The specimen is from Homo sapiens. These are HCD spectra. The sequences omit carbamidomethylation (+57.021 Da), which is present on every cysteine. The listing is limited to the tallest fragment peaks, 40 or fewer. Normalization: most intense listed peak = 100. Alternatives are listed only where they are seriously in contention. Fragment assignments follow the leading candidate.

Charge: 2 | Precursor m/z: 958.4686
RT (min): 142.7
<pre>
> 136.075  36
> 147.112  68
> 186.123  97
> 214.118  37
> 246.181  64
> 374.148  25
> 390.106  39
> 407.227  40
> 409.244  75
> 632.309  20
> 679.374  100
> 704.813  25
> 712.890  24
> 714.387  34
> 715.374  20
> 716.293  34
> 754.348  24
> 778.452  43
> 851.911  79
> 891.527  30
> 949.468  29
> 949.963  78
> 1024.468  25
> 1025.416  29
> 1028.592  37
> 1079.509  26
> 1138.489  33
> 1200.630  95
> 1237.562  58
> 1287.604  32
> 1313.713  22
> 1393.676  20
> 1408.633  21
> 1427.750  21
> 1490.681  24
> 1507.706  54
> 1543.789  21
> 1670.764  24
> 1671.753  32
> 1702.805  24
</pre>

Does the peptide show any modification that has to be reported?
No, there is none to report.

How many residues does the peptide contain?
17 residues in total.

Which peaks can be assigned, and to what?
| m/z | ion |
|---|---|
| 147.112 | y1+ +K |
| 246.181 | y2+ +V |
| 409.244 | y3+ +Y |
| 679.374 | y6+ +GNV |
| 778.452 | y7+ +V |
| 891.527 | y8+ +L |
| 1028.592 | y9+ +H |
| 1200.630 | y11+ +GD |
| 1313.713 | y12+ +L |
| 1427.750 | y13+ +N |
| 714.387 | y13++ |
| 1702.805 | y15+ +CD |
| 851.911 | y15++ |
| 214.118 | b2+ +NV |
| 374.148 | b3+ +C |
| 716.293 | b6+ +DNL |
| 1025.416 | b9+ +GDH |
| 1138.489 | b10+ +L |
| 1237.562 | b11+ +V |
| 1408.633 | b13+ +GN |
| 704.813 | b13++ |
| 1507.706 | b14+ +V |
| 754.348 | b14++ |
| 1670.764 | b15+ +Y |
| 1490.681 | b14-NH3+ |
| 186.123 | a2+ |
| 949.468 | precursor-H2O++ |
| 949.963 | precursor-NH3++ |
| 390.106 | int CDN |
| 136.075 | imm(Y) |
| 1671.753 | b15+ isotope |

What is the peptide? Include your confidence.
NVCDNLGDHLVGNVYVK - confident

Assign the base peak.
Peak m/z 679.374 -> y6+: the last 6 residues (GNVYVK), charge 1+.

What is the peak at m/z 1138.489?
The ion b10+ gives the peak at m/z 1138.489; it corresponds to the first 10 residues (NVCDNLGDHL), charge 1+.

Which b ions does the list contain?
b2, b3, b6, b9, b10, b11, b13, b14 and b15.